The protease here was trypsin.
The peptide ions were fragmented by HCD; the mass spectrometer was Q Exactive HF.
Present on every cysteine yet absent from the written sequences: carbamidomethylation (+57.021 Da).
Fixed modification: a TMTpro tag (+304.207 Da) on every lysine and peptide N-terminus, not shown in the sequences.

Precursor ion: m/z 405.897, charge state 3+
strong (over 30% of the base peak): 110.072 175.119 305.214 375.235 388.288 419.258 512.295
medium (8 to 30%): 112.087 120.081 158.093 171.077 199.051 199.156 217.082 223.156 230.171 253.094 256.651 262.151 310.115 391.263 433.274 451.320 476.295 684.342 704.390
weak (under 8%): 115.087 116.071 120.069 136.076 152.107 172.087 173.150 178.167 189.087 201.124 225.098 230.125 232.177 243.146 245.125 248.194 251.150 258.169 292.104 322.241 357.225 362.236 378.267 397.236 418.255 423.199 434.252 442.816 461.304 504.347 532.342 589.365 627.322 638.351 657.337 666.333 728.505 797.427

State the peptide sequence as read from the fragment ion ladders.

The precursor at m/z 405.897, charge 3+, has a neutral mass of 1214.669 Da.

y series, C-terminal residue first, counted from water plus a proton (19.018):
y1 175.119: +156.101 = R
y2 262.151: +87.032 = S
y3 375.235: +113.084 = L/I
y4 512.295: +137.060 = H
y5 627.322: +115.027 = D
y6 684.342: +57.020 = G
y7 797.427: +113.085 = L/I
Subtract the last y ion from the whole peptide (MH+): 418.25 = N with the terminal +304.21

The b series is read from the N-terminus and starts from a proton (1.007):
b1 419.258: +418.251 = N with the terminal +304.21
b2 532.342: +113.084 = L/I
b3 589.365: +57.023 = G
b4 704.390: +115.025 = D

Assigned peptide NIGDHISR, theoretical mass 1214.669 Da. Caveat: nothing in these steps tells L from I.

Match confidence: 99%
Annotated peaks: 110.07 -> imm H, 112.09 -> imm R-NH3, 158.09 -> y1-NH3, 175.12 -> y1, 201.12 -> internal IS, 223.16 -> internal HI-CO, 225.10 -> internal DH-CO, 245.13 -> y2-NH3, 251.15 -> internal HI, 253.09 -> internal DH, 256.65 -> y4^2+, 262.15 -> y2, 305.21 -> tag ion, 310.12 -> internal GDH, 357.23 -> y3-H2O, 375.24 -> y3, 391.26 -> a1, 419.26 -> b1, 423.20 -> internal IGDH, 504.35 -> a2, 512.30 -> y4, 532.34 -> b2, 589.37 -> b3, 627.32 -> y5, 666.33 -> y6-H2O, 684.34 -> y6, 704.39 -> b4, 797.43 -> y7